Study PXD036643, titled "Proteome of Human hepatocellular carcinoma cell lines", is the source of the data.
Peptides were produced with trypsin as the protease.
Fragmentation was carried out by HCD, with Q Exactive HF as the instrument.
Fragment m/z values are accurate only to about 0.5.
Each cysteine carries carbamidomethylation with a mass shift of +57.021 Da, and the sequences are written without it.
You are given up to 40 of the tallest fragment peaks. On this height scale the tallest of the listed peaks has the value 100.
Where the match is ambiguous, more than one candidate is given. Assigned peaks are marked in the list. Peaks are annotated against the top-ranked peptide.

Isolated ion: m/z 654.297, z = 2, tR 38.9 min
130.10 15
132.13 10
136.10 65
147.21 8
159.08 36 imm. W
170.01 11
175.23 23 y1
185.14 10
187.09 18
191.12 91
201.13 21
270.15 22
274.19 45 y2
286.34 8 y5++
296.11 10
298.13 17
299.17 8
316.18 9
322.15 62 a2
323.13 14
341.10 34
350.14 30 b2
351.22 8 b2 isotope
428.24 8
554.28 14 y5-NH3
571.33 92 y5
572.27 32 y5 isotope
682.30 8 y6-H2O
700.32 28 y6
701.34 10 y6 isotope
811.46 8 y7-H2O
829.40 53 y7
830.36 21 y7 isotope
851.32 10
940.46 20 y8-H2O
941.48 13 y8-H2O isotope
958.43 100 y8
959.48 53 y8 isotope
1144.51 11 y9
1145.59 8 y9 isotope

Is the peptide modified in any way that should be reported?
Nope.

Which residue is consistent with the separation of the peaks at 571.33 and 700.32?
The gap amounts to 128.99; the matching residue is glutamate (E) at residue mass 129.04.

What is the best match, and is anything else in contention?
{"YWEEEPAEVR": "99%"}

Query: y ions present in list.
y1, y2, y5, y6, y7, y8 and y9.

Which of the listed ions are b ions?
b2.

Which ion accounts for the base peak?
The m/z 958.43 peak is y8, meaning the last 8 residues (EEEPAEVR), charge 1+.

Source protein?
SEC23-interacting protein (SEC23IP, Q9Y6Y8), residues 332 to 341.